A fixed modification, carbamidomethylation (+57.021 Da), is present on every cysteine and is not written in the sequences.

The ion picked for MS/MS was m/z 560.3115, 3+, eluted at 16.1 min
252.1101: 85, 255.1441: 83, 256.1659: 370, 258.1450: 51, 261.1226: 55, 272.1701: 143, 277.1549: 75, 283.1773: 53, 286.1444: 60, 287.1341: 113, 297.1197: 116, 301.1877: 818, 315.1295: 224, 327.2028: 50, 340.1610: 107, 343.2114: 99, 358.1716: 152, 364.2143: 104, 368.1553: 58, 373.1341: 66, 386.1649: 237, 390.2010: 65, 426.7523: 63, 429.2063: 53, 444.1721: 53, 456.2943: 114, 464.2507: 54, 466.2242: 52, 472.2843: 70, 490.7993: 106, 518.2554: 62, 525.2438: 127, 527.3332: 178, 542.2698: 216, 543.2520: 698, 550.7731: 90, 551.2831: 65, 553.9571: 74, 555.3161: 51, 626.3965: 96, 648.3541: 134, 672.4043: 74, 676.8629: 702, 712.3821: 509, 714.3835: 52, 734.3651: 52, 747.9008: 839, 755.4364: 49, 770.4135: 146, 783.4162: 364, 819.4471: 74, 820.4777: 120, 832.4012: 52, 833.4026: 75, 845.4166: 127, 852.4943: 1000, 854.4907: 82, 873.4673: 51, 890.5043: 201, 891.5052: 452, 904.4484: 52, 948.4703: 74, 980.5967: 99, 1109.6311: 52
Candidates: {"LAAAGGEEKPEVALAPR": 0.99}
PTMs: none; Elemental formula: C73H123N21O24; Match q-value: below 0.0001; From protein: Non-ribosomal peptide synthase/polyketide synthase (MXAN_4299, Q1D4E9); Residues: 1126-1142; Residues the ladder does not order: G6-E7, P16-R17
Peak identities: [(255.1441, "y2-NH3"), (256.1659, "b3"), (258.1450, "int EK"), (272.1701, "y2"), (315.1295, "int AGGE"), (327.2028, "b4"), (343.2114, "y3"), (373.1341, "int GGEE"), (426.7523, "y8 2+"), (456.2943, "y4"), (490.7993, "y9 2+"), (518.2554, "b11-H2O 2+"), (527.3332, "y5"), (555.3161, "y10 2+"), (626.3965, "y6"), (648.3541, "y12 2+"), (676.8629, "y13 2+"), (712.3821, "y14 2+"), (747.9008, "y15 2+"), (755.4364, "y7"), (783.4162, "y16 2+"), (852.4943, "y8"), (980.5967, "y9"), (1109.6311, "y10")]

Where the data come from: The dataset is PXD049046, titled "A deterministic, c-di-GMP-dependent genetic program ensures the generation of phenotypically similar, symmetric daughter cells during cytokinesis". Sample source (organism): Myxococcus xanthus. Sample conditions: material: cells; treatment: biotin 100 µM and cephalexin 35 µg/ml; time: 4 h; medium: 1% CTT liquid medium; extract: streptavidin enrichment of biotinylated proteins, on-bead tryptic digest. The proteins had been digested by trypsin. Mass spectrometer Orbitrap Exploris 480, fragmentation HCD.